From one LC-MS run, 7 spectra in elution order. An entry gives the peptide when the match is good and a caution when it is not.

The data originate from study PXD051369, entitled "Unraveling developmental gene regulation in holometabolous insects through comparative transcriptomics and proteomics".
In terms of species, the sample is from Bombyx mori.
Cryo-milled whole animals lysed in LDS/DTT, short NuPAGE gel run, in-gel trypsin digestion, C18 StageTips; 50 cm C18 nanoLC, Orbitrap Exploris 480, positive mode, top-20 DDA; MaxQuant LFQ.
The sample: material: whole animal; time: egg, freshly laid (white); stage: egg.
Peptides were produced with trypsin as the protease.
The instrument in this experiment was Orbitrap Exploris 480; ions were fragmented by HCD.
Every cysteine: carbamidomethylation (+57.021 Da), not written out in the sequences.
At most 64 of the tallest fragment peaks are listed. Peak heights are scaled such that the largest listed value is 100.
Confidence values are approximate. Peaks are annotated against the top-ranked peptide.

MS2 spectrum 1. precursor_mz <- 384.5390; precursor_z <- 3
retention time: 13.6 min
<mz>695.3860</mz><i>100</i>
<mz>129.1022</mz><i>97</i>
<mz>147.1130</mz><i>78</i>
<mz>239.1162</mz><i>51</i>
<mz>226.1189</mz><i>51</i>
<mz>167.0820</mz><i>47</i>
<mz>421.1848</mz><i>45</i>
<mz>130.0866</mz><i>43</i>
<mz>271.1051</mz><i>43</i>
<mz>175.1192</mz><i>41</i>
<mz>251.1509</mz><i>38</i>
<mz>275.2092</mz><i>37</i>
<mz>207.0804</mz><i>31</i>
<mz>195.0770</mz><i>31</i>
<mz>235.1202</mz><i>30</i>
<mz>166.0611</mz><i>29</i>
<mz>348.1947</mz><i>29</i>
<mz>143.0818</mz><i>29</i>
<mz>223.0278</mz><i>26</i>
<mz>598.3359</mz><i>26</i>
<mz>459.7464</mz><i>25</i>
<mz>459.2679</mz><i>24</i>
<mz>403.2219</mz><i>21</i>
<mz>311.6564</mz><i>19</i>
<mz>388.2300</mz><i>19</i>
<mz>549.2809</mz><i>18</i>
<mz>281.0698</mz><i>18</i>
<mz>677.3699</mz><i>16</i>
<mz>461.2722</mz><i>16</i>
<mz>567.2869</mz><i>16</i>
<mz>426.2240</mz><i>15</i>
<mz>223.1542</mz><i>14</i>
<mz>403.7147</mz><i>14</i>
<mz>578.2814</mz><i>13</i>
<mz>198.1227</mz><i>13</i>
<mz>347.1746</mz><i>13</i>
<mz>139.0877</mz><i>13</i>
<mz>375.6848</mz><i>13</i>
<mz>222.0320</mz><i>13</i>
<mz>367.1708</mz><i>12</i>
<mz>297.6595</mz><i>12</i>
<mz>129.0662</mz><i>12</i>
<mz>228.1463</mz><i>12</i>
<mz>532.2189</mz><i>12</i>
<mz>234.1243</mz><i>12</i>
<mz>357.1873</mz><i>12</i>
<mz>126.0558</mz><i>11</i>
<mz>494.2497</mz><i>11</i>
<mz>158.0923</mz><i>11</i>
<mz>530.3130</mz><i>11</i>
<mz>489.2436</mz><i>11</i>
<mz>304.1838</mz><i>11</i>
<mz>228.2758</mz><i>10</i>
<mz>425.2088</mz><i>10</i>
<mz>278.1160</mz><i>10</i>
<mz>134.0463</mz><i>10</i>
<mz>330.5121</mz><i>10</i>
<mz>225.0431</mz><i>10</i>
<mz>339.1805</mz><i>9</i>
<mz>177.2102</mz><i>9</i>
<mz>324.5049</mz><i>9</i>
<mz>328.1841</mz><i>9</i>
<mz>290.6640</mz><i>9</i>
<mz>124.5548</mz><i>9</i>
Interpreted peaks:
175.12  y1 +R
388.23  y4 +AAA
459.27  y5 +A
228.15  b2 +AR
494.25  b4 +HE
311.66  b5(2+) +Q
347.17  b6(2+) +A
489.24  b10(2+)
158.09  y1-NH3
239.12  b4-NH3(2+)
Sequence: ARHEQAAAAAR
Match confidence: 0.80

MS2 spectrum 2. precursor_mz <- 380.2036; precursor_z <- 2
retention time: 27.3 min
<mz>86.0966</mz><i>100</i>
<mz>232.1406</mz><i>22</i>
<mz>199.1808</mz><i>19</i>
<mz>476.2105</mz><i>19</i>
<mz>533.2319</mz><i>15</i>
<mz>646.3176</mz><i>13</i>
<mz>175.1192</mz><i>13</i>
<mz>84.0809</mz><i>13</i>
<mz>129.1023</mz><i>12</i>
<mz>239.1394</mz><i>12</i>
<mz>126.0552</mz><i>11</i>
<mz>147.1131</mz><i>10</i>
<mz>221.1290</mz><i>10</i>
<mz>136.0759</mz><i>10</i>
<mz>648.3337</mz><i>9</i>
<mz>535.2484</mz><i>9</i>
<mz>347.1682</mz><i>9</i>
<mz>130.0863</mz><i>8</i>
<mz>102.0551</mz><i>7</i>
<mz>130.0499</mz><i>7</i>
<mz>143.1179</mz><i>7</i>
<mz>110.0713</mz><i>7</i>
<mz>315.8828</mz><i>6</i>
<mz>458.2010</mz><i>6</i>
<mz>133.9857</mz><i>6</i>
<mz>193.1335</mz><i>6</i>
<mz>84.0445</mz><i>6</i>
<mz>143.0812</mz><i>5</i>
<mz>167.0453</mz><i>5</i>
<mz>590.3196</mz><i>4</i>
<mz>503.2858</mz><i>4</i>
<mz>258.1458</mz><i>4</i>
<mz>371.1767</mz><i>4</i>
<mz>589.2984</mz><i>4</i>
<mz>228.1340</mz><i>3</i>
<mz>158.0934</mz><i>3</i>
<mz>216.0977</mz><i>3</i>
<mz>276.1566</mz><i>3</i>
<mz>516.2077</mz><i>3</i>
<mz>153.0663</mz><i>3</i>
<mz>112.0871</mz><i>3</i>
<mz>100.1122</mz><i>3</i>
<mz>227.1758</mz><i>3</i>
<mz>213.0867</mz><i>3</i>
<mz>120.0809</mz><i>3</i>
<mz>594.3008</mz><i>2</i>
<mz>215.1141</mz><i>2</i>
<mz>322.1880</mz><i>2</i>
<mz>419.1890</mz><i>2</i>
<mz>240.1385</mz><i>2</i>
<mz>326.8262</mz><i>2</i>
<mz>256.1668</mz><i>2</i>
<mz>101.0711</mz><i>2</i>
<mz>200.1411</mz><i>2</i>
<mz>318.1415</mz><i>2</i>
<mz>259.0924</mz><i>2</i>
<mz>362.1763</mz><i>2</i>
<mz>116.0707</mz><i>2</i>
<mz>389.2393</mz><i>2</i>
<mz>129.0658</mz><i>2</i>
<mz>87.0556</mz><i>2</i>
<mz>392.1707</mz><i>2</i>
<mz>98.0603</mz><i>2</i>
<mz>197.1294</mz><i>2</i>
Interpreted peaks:
175.12  y1 +R
232.14  y2 +G
476.21  y4 +DE
533.23  y5 +G
646.32  y6 +L
227.18  b2 +IL
158.09  y1-NH3
215.11  y2-NH3
458.20  y4-H2O
516.21  y5-NH3
199.18  a2
84.04  immonium E-H2O
86.10  immonium L/I
102.06  immonium E
112.09  immonium R-NH3
Sequence: ILGDEGR
Match confidence: 0.75

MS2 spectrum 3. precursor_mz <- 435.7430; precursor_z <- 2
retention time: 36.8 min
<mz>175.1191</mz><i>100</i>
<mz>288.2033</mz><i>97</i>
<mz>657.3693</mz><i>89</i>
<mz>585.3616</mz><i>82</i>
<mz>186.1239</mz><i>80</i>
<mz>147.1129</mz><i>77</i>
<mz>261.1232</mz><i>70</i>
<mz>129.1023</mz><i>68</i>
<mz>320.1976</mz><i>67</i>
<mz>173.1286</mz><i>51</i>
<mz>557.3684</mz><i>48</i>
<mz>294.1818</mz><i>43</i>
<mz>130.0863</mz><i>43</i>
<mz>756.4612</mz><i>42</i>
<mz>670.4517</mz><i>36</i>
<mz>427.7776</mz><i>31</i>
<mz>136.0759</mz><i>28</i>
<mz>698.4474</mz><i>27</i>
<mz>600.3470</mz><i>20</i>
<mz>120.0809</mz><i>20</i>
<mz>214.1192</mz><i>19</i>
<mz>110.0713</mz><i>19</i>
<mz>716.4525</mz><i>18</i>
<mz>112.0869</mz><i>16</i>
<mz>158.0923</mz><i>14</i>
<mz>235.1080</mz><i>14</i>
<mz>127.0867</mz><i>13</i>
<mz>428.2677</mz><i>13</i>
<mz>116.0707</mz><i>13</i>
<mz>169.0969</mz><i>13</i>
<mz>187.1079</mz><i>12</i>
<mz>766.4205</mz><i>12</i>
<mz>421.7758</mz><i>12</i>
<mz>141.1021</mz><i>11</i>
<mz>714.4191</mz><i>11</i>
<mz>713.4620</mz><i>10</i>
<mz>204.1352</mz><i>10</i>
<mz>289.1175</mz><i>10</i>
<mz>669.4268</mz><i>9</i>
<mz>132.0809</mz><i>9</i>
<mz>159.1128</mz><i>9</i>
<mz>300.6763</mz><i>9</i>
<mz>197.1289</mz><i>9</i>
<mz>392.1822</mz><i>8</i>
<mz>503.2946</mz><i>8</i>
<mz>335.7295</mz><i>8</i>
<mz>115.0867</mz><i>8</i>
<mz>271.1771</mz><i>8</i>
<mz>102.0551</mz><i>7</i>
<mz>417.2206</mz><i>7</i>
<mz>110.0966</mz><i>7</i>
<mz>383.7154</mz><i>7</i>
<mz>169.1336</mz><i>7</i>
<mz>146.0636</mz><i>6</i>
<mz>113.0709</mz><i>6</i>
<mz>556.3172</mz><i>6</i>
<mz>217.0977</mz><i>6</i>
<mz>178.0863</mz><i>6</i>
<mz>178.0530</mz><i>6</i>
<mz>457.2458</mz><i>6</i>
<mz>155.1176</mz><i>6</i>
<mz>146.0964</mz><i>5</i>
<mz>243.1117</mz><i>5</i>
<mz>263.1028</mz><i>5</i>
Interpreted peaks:
175.12  y1 +R
288.20  y2 +I
503.29  y5 +SGA
600.35  y6 +P
300.68  y6(2+)
657.37  y7 +G
214.12  b2 +NV
158.09  y1-NH3
271.18  y2-NH3
186.12  a2
112.09  immonium R-NH3
Sequence: NVGPSGAIR
Match confidence: 0.80

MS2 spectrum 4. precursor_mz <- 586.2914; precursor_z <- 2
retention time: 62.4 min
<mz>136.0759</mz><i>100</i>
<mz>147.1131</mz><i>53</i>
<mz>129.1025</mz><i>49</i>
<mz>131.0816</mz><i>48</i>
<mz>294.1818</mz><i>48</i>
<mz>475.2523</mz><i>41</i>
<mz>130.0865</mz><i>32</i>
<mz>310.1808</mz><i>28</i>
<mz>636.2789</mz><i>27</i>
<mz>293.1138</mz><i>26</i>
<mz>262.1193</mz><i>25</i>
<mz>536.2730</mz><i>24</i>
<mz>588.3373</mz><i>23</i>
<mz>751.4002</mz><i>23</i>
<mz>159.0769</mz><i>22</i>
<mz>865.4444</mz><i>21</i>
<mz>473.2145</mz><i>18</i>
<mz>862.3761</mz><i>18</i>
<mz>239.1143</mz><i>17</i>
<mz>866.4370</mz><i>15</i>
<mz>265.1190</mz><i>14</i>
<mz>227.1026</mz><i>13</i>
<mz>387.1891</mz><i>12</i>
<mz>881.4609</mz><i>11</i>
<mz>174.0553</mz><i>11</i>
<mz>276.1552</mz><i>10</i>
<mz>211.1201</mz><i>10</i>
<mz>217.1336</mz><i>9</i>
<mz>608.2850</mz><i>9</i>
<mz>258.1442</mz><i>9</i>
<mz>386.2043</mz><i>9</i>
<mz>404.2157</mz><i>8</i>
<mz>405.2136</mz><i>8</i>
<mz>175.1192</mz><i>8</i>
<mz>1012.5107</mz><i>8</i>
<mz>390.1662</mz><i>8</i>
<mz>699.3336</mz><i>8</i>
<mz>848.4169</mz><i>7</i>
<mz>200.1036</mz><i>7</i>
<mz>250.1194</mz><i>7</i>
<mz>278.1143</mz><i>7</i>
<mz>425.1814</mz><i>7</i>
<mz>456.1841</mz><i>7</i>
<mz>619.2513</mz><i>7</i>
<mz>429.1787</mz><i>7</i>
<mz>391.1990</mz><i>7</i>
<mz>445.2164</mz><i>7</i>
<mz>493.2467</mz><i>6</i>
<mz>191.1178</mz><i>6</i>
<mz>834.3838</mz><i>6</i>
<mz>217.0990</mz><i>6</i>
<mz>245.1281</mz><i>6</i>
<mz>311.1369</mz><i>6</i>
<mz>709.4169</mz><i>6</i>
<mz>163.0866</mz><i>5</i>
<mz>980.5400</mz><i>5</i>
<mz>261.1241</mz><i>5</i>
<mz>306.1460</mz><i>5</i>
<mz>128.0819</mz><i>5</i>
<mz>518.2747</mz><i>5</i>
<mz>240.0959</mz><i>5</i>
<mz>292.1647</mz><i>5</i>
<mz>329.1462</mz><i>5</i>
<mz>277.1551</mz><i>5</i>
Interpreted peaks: no ion series assigned
Sequence: no reliable match

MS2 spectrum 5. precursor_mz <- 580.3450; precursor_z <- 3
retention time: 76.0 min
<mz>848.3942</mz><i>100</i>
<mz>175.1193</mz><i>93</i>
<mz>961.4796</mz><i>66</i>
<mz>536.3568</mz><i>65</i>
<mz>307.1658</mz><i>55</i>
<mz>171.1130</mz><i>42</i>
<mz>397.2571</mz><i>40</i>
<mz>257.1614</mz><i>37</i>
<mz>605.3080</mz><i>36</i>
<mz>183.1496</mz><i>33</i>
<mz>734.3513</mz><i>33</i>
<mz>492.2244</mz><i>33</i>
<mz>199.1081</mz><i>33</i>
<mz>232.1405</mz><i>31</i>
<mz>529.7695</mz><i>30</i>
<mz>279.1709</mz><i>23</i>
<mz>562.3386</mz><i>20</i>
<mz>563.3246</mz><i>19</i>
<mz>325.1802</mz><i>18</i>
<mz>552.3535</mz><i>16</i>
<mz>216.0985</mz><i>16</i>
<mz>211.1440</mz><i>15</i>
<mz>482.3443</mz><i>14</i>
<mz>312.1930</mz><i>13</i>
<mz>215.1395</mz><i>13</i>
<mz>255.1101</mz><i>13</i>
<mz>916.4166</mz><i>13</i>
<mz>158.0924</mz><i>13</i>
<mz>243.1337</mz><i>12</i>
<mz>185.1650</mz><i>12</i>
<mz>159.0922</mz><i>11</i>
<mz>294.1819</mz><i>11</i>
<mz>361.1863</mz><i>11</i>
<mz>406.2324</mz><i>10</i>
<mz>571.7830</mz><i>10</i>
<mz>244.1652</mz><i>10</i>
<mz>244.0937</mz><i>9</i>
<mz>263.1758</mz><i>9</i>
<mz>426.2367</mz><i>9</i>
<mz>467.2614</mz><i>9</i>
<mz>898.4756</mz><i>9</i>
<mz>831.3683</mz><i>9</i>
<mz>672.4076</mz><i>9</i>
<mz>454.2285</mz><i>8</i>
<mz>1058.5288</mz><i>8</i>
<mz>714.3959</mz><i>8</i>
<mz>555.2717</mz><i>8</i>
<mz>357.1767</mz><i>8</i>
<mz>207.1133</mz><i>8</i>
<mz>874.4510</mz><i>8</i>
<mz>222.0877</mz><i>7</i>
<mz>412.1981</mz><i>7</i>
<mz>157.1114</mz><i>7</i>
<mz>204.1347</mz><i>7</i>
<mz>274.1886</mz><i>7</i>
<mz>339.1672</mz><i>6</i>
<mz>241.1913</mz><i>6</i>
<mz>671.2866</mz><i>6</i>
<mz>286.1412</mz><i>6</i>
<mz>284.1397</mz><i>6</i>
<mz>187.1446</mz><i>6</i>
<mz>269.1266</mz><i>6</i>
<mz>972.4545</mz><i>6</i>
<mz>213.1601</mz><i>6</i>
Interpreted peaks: no ion series assigned
Sequence: no confident match

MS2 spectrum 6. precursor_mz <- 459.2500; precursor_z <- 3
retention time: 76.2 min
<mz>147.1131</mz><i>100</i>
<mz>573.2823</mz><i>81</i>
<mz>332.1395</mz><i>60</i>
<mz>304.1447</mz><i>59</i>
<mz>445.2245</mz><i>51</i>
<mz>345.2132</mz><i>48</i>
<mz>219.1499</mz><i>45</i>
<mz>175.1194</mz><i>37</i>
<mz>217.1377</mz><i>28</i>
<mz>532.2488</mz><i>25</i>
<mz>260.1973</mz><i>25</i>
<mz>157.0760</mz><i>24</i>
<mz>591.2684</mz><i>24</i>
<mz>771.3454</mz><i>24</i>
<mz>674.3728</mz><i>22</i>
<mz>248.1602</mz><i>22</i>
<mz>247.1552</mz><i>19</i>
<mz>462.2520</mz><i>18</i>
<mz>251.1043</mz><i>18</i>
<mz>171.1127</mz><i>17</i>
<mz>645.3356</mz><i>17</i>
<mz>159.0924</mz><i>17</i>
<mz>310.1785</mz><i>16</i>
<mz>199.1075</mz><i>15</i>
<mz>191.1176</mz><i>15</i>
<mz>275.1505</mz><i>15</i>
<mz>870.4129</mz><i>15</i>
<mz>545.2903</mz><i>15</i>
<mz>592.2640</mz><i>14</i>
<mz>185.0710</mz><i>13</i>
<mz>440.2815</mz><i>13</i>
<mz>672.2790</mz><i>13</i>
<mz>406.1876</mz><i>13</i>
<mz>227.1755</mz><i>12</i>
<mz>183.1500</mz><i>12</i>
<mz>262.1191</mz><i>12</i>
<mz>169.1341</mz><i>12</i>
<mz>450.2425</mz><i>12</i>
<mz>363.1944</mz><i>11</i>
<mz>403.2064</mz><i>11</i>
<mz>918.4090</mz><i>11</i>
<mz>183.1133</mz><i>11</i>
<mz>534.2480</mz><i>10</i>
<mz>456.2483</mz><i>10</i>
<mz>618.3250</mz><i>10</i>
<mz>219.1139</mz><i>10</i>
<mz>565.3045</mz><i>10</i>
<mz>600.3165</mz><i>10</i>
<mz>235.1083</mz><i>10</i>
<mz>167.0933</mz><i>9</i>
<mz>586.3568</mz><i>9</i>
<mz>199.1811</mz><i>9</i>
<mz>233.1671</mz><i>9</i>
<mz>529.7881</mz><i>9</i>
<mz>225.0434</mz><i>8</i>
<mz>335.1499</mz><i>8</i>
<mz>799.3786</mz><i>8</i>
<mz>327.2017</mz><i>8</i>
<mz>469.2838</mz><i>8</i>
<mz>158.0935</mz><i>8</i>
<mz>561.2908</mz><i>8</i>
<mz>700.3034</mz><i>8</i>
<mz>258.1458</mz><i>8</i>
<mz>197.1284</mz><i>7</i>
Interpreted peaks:
147.11  y1 +K
260.20  y2 +L
529.79  y10(2+)
565.30  y11(2+) +A
771.35  b8
918.41  b9 +F
219.15  a2
Sequence: VFAGGDHSFVVLK
Match confidence: 0.65

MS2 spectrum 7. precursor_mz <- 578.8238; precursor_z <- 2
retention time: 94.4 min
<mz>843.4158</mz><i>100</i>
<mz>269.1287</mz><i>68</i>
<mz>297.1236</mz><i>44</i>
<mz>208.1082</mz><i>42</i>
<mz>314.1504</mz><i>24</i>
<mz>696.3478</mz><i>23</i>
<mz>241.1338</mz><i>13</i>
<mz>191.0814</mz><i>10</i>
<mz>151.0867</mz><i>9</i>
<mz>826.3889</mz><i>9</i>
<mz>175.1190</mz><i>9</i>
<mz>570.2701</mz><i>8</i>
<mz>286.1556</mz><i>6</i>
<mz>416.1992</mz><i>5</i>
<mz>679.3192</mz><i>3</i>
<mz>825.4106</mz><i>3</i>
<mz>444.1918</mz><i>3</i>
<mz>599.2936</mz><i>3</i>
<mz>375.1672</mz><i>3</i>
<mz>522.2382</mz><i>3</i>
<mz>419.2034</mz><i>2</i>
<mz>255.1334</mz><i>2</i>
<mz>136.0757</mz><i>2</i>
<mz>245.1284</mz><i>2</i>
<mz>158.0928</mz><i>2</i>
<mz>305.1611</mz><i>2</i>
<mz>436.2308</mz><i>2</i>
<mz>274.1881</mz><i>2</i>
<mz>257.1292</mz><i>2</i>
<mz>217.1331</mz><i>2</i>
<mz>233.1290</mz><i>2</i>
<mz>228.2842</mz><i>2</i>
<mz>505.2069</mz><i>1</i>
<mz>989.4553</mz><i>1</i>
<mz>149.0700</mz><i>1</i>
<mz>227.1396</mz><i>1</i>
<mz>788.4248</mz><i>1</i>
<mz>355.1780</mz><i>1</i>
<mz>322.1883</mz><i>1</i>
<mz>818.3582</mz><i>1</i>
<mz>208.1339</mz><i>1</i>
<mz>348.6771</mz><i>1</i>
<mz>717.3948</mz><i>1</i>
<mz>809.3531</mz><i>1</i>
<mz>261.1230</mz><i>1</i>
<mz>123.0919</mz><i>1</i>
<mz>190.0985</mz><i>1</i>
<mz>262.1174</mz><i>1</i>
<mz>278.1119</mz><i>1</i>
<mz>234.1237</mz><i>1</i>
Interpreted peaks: no ion series assigned
Sequence: no confident match